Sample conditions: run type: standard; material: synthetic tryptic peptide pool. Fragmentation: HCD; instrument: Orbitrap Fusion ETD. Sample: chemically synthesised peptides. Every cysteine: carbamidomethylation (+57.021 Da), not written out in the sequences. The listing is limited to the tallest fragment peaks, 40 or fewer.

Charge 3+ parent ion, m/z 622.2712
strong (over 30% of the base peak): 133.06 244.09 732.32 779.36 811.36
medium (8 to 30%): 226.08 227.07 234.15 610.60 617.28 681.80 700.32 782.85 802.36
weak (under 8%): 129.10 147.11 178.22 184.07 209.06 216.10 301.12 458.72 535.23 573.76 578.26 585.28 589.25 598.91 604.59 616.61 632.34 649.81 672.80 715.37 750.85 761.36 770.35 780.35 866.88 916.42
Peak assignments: 147.11 y1; 234.15 y2; 632.34 y6; 779.36 y7; 916.42 y8; 458.72 y8 2+; 573.76 y10 2+; 617.28 y11 2+; 681.80 y12 2+; 732.32 y13 2+; 782.85 y14 2+; 811.36 y15 2+; 244.09 b2; 301.12 b3; 129.10 y1-H2O; 715.37 y7-CH4SO; 761.36 y7-H2O; 585.28 y11-CH4SO 2+; 649.81 y12-CH4SO 2+; 672.80 y12-H2O 2+; 700.32 y13-CH4SO 2+; 750.85 y14-CH4SO 2+; 802.36 y15-H2O 2+; 866.88 y16-NH3 2+; 226.08 b2-H2O; 227.07 b2-NH3; 216.10 a2; 616.61 prec-NH3 3+; 780.35 y7 13C
Call: DQGTTESTEHM[+15.9949]GQNVSK, probability 99%
Modifications: oxidation on M11 | Precursor error: +0.7 ppm | Backbone bonds with an ion: 11 of 16 | Neutral mass: 1863.792 Da